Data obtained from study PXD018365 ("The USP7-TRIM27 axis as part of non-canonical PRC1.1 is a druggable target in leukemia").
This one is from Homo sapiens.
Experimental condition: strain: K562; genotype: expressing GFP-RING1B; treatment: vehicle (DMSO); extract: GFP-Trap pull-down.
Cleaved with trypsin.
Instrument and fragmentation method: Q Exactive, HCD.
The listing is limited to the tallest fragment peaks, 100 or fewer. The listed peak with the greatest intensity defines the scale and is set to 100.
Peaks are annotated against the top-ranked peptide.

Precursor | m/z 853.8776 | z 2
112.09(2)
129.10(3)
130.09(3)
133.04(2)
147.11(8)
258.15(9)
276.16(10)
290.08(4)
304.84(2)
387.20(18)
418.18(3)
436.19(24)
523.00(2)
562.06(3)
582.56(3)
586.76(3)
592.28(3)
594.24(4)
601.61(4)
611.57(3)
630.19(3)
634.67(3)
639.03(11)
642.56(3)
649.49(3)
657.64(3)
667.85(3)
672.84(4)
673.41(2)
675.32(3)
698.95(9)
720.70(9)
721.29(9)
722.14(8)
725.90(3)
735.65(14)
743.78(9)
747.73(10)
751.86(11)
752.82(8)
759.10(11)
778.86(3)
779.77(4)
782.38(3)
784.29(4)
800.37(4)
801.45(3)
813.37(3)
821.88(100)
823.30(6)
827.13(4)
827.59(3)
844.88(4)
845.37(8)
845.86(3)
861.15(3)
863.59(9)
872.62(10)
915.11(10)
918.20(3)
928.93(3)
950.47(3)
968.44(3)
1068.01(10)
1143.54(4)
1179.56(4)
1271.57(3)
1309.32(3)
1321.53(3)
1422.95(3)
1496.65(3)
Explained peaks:
y1 +K	147.11
y2 +E	276.16
y3 +C(cam)	436.19
y5 +GV	592.28
b3 +TER	387.20
b8	782.38
b10 +GE	968.44
b12++ +M(ox)G	586.76
b13 +V	1271.57
y1-H2O	129.10
y1-NH3	130.09
y2-H2O	258.15
y3-H2O	418.18
y6-CH4SO	675.32
y6-H2O	721.29
b15-CH4SO	1496.65
prec-CH4SO++	821.88
prec-H2O++	844.88
prec-NH3++	845.37
immonium R-NH3	112.09
immonium C(cam)	133.04
Candidate peptides:
1. TERPSGPGGEM(ox)GVC(cam)EK | 0.99
Chemical formula: C67H111N21O27S2; Monoisotopic mass: 1705.7400 Da; Intensity explained: 46%; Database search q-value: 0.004; From protein: Zinc finger protein RFP (TRIM27, P14373); Residues: 83-98; Protein's organism: Homo sapiens